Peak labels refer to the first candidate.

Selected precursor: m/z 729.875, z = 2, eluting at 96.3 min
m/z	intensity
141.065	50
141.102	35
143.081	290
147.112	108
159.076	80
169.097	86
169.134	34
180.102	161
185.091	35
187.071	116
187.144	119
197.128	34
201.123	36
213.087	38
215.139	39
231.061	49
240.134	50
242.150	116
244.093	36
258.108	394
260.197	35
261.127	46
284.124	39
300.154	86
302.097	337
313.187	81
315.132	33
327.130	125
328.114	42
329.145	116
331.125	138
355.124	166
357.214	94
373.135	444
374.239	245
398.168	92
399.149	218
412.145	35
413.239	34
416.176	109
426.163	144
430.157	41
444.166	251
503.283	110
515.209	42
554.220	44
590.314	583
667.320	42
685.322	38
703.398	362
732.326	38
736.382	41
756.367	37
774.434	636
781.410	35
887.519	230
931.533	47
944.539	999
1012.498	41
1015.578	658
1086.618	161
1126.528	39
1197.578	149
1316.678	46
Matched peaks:
944.539 y9
1015.578 y10
774.434 y7
590.314 y5
373.135 b4
258.108 b3
703.398 y6
302.097 ADD internal
143.081 b2
374.239 y3
887.519 y8
355.124 b4-H2O
1086.618 y11
426.163 b5-H2O
331.125 SEN internal
187.071 AD internal
242.150 AGL internal
503.283 y4
147.112 y1
357.214 y3-NH3
313.187 AAGL internal
159.076 AD-CO internal
231.061 DD internal
1316.678 y13
554.220 b7-H2O
515.209 b6
244.093 EN internal
201.123 IS internal
260.197 y2
315.132 DAAG internal
ID: AADDAAGLAISENLK (confident)
Mods: none | Monoisotopic mass: 1457.7362 Da | Matched intensity: 74% | Bonds covered: 13 of 14 | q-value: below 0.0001 | Neutral mass: 1457.735 Da | Stretches of unproven order: none

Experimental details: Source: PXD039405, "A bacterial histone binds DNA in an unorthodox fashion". Experimental condition: organism: Bdellovibrio bacteriovorus; material: cells; extract: whole cell extract; method: Q Exactive, HCD, 120 min gradient. The proteins underwent trypsin digestion. Which fragmentation method? HCD.